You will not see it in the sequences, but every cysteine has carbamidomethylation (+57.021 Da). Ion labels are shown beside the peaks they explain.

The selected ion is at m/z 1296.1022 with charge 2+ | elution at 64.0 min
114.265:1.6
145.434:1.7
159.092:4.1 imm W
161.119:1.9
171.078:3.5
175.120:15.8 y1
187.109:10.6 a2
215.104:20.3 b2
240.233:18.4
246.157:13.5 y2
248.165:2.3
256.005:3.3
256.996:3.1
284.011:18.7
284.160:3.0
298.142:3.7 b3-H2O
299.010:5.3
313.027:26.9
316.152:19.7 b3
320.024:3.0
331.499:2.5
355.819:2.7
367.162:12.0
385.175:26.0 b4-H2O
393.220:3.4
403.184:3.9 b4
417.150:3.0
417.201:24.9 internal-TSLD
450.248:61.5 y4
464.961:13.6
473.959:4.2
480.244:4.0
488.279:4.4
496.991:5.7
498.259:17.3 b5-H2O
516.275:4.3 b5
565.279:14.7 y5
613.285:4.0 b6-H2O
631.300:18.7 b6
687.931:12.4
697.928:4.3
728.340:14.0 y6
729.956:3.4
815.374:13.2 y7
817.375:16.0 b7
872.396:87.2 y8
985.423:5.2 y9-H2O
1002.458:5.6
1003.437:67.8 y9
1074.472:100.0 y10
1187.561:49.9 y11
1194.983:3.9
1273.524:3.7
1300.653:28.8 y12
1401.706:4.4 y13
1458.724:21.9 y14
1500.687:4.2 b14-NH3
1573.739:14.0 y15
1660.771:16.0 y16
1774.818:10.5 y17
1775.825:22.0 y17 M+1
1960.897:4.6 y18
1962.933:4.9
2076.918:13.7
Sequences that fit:
- DVTSLDWNSDGTLLAMGSYDGFAR | 99%
Modified residues: none
Elemental formula: C112H167N29O40S
Explained intensity: 79%
Bonds covered: 21 of 23
Observed mass: 2590.190 Da

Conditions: Organism: Homo sapiens. The peptides come from proteins digested with trypsin. These are HCD spectra.